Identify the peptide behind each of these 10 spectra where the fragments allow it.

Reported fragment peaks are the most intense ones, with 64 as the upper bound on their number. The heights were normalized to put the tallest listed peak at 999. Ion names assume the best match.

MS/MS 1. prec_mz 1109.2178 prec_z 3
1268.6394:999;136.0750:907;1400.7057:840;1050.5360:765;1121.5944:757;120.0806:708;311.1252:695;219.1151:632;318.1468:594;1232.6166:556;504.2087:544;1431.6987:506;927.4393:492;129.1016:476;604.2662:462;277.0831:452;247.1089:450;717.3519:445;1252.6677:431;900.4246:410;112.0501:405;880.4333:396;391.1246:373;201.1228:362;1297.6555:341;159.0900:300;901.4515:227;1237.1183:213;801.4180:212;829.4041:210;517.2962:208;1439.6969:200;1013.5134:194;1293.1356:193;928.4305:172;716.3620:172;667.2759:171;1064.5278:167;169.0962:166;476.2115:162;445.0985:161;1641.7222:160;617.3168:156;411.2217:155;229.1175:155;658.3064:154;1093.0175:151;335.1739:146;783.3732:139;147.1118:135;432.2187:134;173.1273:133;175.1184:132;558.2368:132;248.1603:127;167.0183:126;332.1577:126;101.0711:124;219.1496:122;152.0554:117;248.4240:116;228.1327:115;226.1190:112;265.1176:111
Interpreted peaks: 101.07 -> imm Q | 120.08 -> imm F | 136.08 -> imm Y | 175.12 -> y1 | 265.12 -> y4-H2O 2+ | 332.16 -> int. PAY | 432.22 -> y3 | 604.27 -> y5 | 717.35 -> y6 | 829.40 -> b7 | 900.42 -> b8 | 901.45 -> y8 | 1013.51 -> b9 | 1064.53 -> y9 | 1232.62 -> y11 | 1297.66 -> b12 | 1400.71 -> y13
Leading candidate: DTREEVVALGQVYTFTDPAPAYAILGDEQR via the M+1 peak
Estimated probability: 90%
Mods: none
Matched intensity: 30%
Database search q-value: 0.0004

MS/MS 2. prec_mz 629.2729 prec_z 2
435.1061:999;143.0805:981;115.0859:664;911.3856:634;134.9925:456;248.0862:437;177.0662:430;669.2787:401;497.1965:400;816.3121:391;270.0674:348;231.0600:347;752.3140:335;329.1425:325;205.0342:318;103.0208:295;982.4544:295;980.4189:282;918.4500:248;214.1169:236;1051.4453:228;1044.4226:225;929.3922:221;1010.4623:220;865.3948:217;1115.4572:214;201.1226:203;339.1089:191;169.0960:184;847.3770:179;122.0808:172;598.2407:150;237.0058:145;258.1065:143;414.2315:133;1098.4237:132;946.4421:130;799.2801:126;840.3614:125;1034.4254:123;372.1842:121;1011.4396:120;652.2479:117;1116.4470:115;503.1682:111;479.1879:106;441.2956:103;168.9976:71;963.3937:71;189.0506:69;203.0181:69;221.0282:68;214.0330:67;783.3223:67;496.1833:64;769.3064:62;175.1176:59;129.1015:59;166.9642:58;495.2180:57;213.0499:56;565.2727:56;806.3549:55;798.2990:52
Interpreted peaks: 115.09 -> a2 | 143.08 -> b2 | 214.12 -> b3 | 258.11 -> int. AAD | 270.07 -> y2 | 329.14 -> b4 | 479.19 -> y4-H2O | 497.20 -> y4 | 598.24 -> y5 | 652.25 -> y6-NH3 | 669.28 -> y6 | 752.31 -> y7-CH4SO | 798.30 -> y7-H2O | 799.28 -> y7-NH3 | 816.31 -> y7 | 865.39 -> y8-CH4SO | 911.39 -> y8-H2O | 929.39 -> y8 | 980.42 -> y9-CH4SO | 1044.42 -> y9 | 1098.42 -> y10-NH3 | 1115.46 -> y10
Leading candidate: AAADIM[Oxidation]ATQVND with a sodium ion in place of a proton (+21.982 Da) (unlocalised)
Estimated probability: 90%

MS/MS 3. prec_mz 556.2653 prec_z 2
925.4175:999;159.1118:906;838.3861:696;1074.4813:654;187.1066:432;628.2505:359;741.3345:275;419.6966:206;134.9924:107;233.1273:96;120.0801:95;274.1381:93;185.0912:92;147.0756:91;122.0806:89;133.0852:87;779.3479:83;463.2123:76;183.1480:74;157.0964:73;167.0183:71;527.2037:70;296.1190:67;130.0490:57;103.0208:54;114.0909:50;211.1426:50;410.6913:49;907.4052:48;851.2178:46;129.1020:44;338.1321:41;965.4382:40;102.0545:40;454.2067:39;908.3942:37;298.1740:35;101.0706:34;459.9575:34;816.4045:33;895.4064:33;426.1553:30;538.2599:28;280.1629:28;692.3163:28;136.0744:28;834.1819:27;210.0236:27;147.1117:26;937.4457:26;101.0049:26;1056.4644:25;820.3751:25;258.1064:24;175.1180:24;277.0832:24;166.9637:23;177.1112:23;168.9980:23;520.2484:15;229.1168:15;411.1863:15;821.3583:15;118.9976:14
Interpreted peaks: 101.07 -> imm Q | 130.05 -> y1-NH3 | 147.08 -> y1 | 157.10 -> int. SP-CO | 159.11 -> a2 | 183.15 -> int. PL-CO | 185.09 -> int. SP | 187.11 -> b2 | 211.14 -> int. PL | 274.14 -> b3 | 280.16 -> int. SPL-H2O | 298.17 -> int. SPL | 426.16 -> y4 | 527.20 -> y5 | 628.25 -> y6 | 741.33 -> y7 | 820.38 -> y8-H2O | 821.36 -> y8-NH3 | 838.39 -> y8 | 907.41 -> y9-H2O | 908.39 -> y9-NH3 | 925.42 -> y9
Leading candidate: SVSPLTTGAEQ with a sodium ion in place of a proton (+21.982 Da); the site is not settled
Estimated probability: 90%

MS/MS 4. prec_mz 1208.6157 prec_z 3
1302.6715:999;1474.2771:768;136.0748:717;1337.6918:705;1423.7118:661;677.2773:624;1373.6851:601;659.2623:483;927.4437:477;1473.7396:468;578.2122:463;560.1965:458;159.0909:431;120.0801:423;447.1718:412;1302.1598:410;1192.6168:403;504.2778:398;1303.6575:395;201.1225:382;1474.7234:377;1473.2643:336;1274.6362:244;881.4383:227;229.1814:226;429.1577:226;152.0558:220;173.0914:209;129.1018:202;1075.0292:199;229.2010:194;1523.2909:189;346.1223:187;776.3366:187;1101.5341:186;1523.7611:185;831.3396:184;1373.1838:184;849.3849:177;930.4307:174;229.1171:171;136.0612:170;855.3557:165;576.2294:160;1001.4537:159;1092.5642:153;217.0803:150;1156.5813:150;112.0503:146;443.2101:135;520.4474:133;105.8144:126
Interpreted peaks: 136.07 -> imm Y | 173.09 -> int. TA | 201.12 -> int. VT | 217.08 -> b2 | 229.12 -> int. DL | 346.12 -> b3 | 429.16 -> b4-H2O | 447.17 -> b4 | 504.28 -> y4 | 560.20 -> b5-H2O | 578.21 -> b5 | 659.26 -> b6-H2O | 677.28 -> b6 | 776.34 -> b7 | 930.43 -> b9-H2O | 1001.45 -> b10-H2O | 1092.56 -> y20 2+ | 1302.16 -> y24 2+ | 1302.67 -> y24 2+ isotope | 1337.69 -> y25 2+ | 1373.18 -> y26 2+ | 1373.69 -> y26 2+ isotope | 1423.71 -> y27 2+ | 1473.26 -> y28 2+ | 1473.74 -> y13-NH3
Leading candidate: TDETMVVTAAGYAQVIQNAPASISVISREDLESR via the M+2 peak
Estimated probability: 85%
Mods: none
Matched intensity: 59%
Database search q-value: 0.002

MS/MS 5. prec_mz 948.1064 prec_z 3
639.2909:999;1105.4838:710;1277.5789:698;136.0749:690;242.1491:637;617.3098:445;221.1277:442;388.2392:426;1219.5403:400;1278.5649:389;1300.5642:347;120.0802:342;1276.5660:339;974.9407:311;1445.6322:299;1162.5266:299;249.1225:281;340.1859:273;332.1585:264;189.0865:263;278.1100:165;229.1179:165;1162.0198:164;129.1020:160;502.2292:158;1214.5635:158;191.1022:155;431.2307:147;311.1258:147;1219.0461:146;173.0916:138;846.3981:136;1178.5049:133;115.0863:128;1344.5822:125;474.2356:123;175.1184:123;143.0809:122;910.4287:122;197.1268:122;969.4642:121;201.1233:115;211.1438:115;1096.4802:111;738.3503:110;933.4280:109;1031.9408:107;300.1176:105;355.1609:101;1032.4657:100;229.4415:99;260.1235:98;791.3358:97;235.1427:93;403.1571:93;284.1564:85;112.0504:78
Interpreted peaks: 115.09 -> a2 | 120.08 -> imm F | 136.07 -> imm Y | 143.08 -> b2 | 175.12 -> y1 | 242.15 -> b3 | 388.24 -> y3 | 502.23 -> b5-NH3 | 910.43 -> y15 2+ | 1031.94 -> y17 2+ | 1096.48 -> y18-H2O 2+ | 1105.48 -> y18 2+ | 1162.02 -> y19 2+ | 1162.53 -> y19 2+ isotope | 1219.05 -> y20 2+ | 1219.54 -> y20 2+ isotope | 1300.56 -> y21 2+
Leading candidate: AAVYNLFDQEVNYAEYGYVEDGRR via the M+1 peak
Estimated probability: 70%
Runners-up: AAVYN[Deamidated]LFDQEVNYAEYGYVEDGRR - 20%

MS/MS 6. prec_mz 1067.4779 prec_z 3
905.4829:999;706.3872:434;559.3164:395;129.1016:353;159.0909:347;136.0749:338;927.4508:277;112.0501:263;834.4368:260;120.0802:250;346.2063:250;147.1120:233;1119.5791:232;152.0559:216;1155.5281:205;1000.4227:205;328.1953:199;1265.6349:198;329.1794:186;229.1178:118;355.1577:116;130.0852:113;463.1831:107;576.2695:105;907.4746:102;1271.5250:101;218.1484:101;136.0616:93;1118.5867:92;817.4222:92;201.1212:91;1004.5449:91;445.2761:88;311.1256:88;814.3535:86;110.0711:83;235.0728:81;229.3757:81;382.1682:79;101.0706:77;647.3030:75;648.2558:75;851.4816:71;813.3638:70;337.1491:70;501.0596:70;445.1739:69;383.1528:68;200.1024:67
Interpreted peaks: 101.07 -> imm Q | 120.08 -> imm F | 129.10 -> y1-H2O | 130.09 -> y1-NH3 | 147.11 -> y1 | 159.09 -> imm W | 200.10 -> int. AQ | 201.12 -> a2 | 218.15 -> y2 | 229.12 -> b2 | 235.07 -> int. SM[Oxidation] | 328.20 -> y3-H2O | 329.18 -> y3-NH3 | 346.21 -> y3 | 445.17 -> b4-H2O | 445.28 -> y4 | 463.18 -> b4 | 559.32 -> y5 | 576.27 -> b5 | 647.30 -> b6 | 706.39 -> y6 | 817.42 -> y7-NH3 | 834.44 -> y7 | 905.48 -> y8 | 1004.54 -> y9 | 1118.59 -> y10
Leading candidate: VESM[Oxidation]IAQGNSGAN[Deamidated]GWEDGDFNVAQFNVQAK
Estimated probability: 60%
Runners-up: VESM[Oxidation]IAQGNSGANGWEDGDFN[Deamidated]VAQFNVQAK - 15%; VESM[Oxidation]IAQGN[Deamidated]SGANGWEDGDFNVAQFNVQAK - 10%

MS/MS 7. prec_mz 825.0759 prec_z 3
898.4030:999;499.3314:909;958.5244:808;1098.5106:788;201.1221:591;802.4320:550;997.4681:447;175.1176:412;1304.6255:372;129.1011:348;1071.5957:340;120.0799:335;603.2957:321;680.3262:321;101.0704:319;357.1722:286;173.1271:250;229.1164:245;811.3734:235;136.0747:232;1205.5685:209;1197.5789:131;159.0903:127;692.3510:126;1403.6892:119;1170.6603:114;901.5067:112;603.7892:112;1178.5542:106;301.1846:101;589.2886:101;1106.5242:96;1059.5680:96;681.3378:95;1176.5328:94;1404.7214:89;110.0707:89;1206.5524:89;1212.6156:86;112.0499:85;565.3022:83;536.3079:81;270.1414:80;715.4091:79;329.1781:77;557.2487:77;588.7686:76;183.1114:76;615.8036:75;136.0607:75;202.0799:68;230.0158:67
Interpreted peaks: 101.07 -> imm Q | 136.07 -> imm Y | 175.12 -> y1 | 301.18 -> a4 | 329.18 -> b4 | 565.30 -> y4 | 588.77 -> b11 2+ | 589.29 -> b6 | 680.33 -> y5 | 811.37 -> y6 | 898.40 -> y7 | 997.47 -> y8 | 1098.51 -> y9 | 1176.53 -> b11 | 1197.58 -> y10
Leading candidate: ASGLM[Oxidation]LTKDENVVTVSMDVQYR via the M+1 peak
Estimated probability: 85%
Mods: oxidation on M5
Matched intensity: 36%
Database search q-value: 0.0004

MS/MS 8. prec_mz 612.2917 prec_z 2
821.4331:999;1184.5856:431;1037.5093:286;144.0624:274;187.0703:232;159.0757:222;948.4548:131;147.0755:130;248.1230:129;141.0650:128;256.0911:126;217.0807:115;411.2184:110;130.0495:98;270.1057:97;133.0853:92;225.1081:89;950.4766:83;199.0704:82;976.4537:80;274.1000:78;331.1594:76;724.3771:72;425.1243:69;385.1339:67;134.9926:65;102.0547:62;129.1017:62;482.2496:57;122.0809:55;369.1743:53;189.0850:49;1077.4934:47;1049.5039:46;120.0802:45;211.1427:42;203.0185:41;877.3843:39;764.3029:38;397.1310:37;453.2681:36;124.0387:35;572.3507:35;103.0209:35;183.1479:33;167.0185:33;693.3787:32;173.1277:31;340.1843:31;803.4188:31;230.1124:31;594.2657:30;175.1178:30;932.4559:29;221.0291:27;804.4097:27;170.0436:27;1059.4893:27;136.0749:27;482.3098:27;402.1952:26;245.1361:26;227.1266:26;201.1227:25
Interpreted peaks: 102.05 -> imm E | 130.05 -> y1-NH3 | 147.08 -> y1 | 159.08 -> a2 | 173.13 -> int. VT-CO | 183.15 -> int. PL-CO | 187.07 -> b2 | 189.09 -> int. ES-CO | 199.07 -> int. ES-H2O | 201.12 -> int. VT | 211.14 -> int. PL | 217.08 -> int. ES | 230.11 -> y2-H2O | 248.12 -> y2 | 256.09 -> b3-H2O | 274.10 -> b3 | 340.18 -> int. EPL | 385.13 -> b4-H2O | 594.27 -> y5-NH3 | 724.38 -> y6 | 764.30 -> b7 | 803.42 -> y7-H2O | 804.41 -> y7-NH3 | 821.43 -> y7 | 877.38 -> b8 | 932.46 -> y8-H2O | 948.45 -> a9 | 950.48 -> y8 | 976.45 -> b9 | 1037.51 -> y9 | 1049.50 -> a10 | 1059.49 -> b10-H2O | 1077.49 -> b10
Leading candidate: GESEPLELVTQ and a sodium ion in place of a proton (+21.982 Da), position not fixed by the fragments
Estimated probability: 90%

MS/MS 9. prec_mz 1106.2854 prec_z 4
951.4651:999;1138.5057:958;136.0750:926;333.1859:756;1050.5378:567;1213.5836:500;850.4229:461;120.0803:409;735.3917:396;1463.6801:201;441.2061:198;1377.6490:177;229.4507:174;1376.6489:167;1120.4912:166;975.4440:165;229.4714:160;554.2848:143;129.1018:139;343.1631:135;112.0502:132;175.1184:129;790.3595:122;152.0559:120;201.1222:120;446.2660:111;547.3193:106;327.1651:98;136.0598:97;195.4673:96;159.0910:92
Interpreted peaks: 136.08 -> imm Y | 175.12 -> y1 | 201.12 -> int. SL | 327.17 -> int. PTQ | 333.19 -> y3 | 441.21 -> int. PTQN | 446.27 -> y4 | 547.32 -> y5 | 554.28 -> int. PTQNI | 735.39 -> y7 | 850.42 -> y8 | 951.47 -> y9 | 975.44 -> b8 | 1050.54 -> y10 | 1120.49 -> b9-H2O | 1138.51 -> b9 | 1213.58 -> y11 | 1376.65 -> y12 | 1377.65 -> y12 isotope | 1463.68 -> y13
Leading candidate: RPDLDYNTYPTQNITLDAYSLVDTSVSYYVTDSTTISAR via the M+3 peak
Estimated probability: 55%
Runners-up: RPDLDYNTYPTQN[Deamidated]ITLDAYSLVDTSVSYYVTDSTTISAR via the M+2 peak - 30%; RPDLDYNTYPTQ[Deamidated]NITLDAYSLVDTSVSYYVTDSTTISAR via the M+2 peak - 5%

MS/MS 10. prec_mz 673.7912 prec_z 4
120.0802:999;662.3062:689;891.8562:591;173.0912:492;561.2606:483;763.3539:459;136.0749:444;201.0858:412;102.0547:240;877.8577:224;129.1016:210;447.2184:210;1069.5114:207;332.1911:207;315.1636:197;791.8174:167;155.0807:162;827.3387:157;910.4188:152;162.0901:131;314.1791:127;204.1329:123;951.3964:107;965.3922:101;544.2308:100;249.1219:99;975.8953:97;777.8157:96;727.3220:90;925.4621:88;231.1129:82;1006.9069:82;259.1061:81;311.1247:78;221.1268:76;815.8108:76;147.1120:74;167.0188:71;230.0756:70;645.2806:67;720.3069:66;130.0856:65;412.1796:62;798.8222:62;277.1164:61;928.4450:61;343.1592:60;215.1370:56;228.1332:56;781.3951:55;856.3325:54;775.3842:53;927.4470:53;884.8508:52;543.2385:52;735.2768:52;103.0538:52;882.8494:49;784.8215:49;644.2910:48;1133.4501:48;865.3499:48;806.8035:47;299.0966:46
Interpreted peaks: 102.05 -> imm E | 120.08 -> imm F | 129.10 -> y1-H2O | 130.09 -> y1-NH3 | 136.07 -> imm Y | 147.11 -> y1 | 173.09 -> a2 | 201.09 -> b2 | 204.13 -> y2 | 221.13 -> int. FT-CO | 228.13 -> int. IN | 230.08 -> int. ND | 231.11 -> int. FT-H2O | 249.12 -> int. FT | 259.11 -> int. EF-H2O | 277.12 -> int. EF | 314.18 -> y3-H2O | 315.16 -> y3-NH3 | 332.19 -> y3 | 343.16 -> int. IND | 447.22 -> y4 | 543.24 -> b5 | 544.23 -> y5-NH3 | 561.26 -> y5 | 644.29 -> y6-H2O | 645.28 -> y6-NH3 | 662.31 -> y6 | 763.35 -> y7 | 865.35 -> y15 2+ | 884.85 -> y16-H2O 2+ | 910.42 -> y8
Leading candidate: AEINDSLYGVGFYEGEFTTNDQGK and a potassium ion in place of a proton (+37.956 Da), position not fixed by the fragments
Estimated probability: 90%

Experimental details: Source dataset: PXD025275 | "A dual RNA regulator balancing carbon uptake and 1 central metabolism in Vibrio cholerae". The specimen is from Vibrio cholerae O1 biovar El Tor str. N16961. Anti-FLAG co-immunoprecipitation from mid-log LB cultures; SP3 cleanup, reduction, alkylation, trypsin digestion; nanoLC on Acclaim PepMap C18 (50 cm) coupled to Q Exactive Plus; Proteome Discoverer SequestHT search. Protein cleavage by trypsin. Run on Q Exactive Plus, fragmented with HCD.